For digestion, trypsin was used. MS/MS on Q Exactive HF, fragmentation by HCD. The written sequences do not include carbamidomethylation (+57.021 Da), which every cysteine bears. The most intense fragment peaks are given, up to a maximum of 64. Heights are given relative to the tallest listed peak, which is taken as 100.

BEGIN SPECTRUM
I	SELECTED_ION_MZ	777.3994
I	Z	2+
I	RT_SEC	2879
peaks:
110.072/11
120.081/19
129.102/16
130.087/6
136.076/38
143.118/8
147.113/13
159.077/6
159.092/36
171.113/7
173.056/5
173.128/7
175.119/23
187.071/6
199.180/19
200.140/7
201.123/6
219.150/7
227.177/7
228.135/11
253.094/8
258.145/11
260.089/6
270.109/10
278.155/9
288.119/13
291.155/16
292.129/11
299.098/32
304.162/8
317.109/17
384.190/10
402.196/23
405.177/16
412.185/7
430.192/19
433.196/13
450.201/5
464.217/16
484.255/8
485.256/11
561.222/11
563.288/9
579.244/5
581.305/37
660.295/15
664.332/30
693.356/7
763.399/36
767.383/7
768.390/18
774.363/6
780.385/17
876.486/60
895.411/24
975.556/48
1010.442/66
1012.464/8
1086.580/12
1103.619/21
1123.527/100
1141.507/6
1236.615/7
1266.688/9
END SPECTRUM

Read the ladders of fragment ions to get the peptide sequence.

From precursor m/z 777.3994 and charge 2+, the neutral mass comes to 1552.784 Da.

Here is the y series, read from the C-terminus and starting from water plus a proton (19.018):
y1 147.113: +128.095 = K
y2 278.155: +131.042 = M
y? 464.217: +186.062 = perhaps W, or A + D, or E + G (order unknown)
y? 563.288: +99.071 = V
y? 664.332: +101.044 = T
y? 763.399: +99.067 = V
y? 876.486: +113.087 = L/I
y? 975.556: +99.070 = V
y? 1103.619: +128.063 = Q
y? 1266.688: +163.069 = Y
From the final y ion to the full peptide (MH+): 287.10 = an unassigned stretch

For the b series, read from the N-terminus and start from a proton (1.007):
b? 187.071: +186.064 = perhaps W, or A + D, or E + G (order unknown)
b? 288.119: +101.048 = T
b? 579.244: +291.125 = perhaps Q + Y (order unknown)

These singly charged ions give only part of the sequence: {186.064}TYQVLVTV{186.062}MK. L stands for leucine or isoleucine, which have the same mass.

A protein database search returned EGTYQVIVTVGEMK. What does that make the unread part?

The gap of 186.064 is EG, calculated 186.064.
The gap of 186.062 is GE, calculated 186.064.
Whole peptide: calculated 1552.781 Da, measured 1552.784.

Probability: 99%
Interpreted peaks: 129.102 [y1-H2O+] | 130.087 [y1-NH3+] | 136.076 [immonium Y] | 147.113 [y1+] | 159.077 [a2+] | 187.071 [b2+] | 258.145 [internal TVG] | 270.109 [b3-H2O+] | 278.155 [y2+] | 288.119 [b3+] | 450.201 [internal GTYQ] | 464.217 [y4+] | 561.222 [b5-H2O+] | 563.288 [y5+] | 579.244 [b5+] | 660.295 [b6-H2O+] | 664.332 [y6+] | 763.399 [y7+] | 768.390 [parent-H2O++] | 774.363 [b7-NH3+] | 876.486 [y8+] | 975.556 [y9+] | 1086.580 [y10-NH3+] | 1103.619 [y10+] | 1266.688 [y11+]